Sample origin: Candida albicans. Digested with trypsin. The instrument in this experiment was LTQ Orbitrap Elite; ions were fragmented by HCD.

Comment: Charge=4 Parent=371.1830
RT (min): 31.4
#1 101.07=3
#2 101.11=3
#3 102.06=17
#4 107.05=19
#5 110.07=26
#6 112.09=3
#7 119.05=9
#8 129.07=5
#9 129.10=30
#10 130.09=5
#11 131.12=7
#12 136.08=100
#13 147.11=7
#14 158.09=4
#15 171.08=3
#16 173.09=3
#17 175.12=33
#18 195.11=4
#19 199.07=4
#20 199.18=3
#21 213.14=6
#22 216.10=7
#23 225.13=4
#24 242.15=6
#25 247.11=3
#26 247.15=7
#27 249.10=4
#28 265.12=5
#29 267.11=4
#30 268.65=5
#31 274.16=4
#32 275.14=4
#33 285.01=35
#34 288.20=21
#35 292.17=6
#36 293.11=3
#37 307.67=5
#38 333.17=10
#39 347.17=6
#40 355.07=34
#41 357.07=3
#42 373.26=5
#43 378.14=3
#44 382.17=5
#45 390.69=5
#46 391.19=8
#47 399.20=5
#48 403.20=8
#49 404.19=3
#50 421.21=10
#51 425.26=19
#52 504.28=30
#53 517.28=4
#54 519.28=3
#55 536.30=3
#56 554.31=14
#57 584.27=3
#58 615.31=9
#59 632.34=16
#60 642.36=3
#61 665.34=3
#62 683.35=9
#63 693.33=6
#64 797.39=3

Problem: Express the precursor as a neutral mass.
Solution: 1480.703 Da, from (m/z − 1.00728) × 4.

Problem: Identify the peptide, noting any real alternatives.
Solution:
1. KYEYTNEEHLR (99%)

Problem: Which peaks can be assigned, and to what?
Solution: 136.08 [imm. Y], 175.12 [y1], 110.07 [imm. H], 288.20 [y2], 425.26 [y3], 102.06 [imm. E], 554.31 [y4], 333.17 [y5-18(2+)], 421.21 [b3], 683.35 [y5], 403.20 [b3-18], 216.10 [internal-TN], 292.17 [b2], 213.14 [y3(2+)], 268.65 [y4-18(2+)], 265.12 [internal-YT], 399.20 [y6(2+)], 390.69 [y6-17(2+)], 275.14 [b2-17], 158.09 [y1-17], 249.10 [internal-EH-18], 274.16 [b2-18], 267.11 [internal-EH], 247.11 [internal-YT-18], 112.09 [imm. R-17], 584.27 [b4], 293.11 [internal-YE], 536.30 [y4-18], 404.19 [b3-17], 797.39 [y6], 665.34 [y5-18], 101.11 [a1]

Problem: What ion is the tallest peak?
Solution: The ion imm. Y accounts for m/z 136.08: the immonium ion of tyrosine.